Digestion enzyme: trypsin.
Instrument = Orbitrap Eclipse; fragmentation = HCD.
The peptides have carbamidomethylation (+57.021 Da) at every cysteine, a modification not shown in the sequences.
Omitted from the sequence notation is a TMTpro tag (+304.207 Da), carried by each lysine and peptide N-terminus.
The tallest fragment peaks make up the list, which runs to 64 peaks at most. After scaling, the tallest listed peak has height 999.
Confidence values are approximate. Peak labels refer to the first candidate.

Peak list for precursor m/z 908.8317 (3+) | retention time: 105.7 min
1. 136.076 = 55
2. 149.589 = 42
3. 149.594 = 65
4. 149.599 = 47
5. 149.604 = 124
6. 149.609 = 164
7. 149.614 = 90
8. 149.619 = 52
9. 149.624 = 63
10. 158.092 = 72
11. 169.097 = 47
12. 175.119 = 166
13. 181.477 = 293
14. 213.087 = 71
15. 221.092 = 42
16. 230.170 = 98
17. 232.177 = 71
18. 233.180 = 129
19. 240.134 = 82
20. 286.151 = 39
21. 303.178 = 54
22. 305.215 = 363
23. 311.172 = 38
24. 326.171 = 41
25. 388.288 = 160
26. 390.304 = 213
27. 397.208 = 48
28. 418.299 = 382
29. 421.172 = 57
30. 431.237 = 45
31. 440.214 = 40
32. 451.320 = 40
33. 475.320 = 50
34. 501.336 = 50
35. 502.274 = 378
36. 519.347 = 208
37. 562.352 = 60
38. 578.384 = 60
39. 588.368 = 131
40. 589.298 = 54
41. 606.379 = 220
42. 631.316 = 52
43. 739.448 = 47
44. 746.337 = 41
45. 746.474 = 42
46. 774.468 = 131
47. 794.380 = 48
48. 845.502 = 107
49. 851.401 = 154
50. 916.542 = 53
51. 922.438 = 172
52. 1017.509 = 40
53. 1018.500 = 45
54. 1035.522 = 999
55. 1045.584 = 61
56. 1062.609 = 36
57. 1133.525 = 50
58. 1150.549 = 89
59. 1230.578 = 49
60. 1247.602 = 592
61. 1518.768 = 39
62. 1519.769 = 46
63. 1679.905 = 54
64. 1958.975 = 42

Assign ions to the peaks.
  175.12 y1
  303.18 y3
  431.24 y4
  502.27 y5
  631.32 y6
  794.38 y7
  851.40 y8
  922.44 y9
  1035.52 y10
  1150.55 y11
  1247.60 y12
  1679.91 y13
  418.30 b1
  519.35 b2
  606.38 b3
  774.47 b5
  845.50 b6
  916.54 b7
  1045.58 b8
  739.45 b9^2
  158.09 y1-17
  286.15 y3-17
  1017.51 y10-18
  1018.50 y10-17
  1133.53 y11-17
  1230.58 y12-17
  501.34 b2-18
  588.37 b3-18
  390.30 a1
  578.38 a3
  746.47 a5
  169.10 internal-PA
  213.09 internal-PD
  221.09 internal-GY
  240.13 internal-PAA
  311.17 internal-PAAA
  326.17 internal-PDL
  397.21 internal-PDLA
  421.17 internal-AGYE
  440.21 internal-PAAAE
  562.35 internal-EK
  136.08 immonium Y
  305.22 whole tag

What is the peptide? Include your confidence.
LTSPAAAEKPDLAGYEAQGAR, 99%

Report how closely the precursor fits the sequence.
Calculated m/z: 908.8319; error: -0.2 ppm.

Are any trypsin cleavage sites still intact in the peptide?
None.

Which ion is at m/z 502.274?
Peak m/z 502.274 -> y5: the last 5 residues (AQGAR), charge 1+.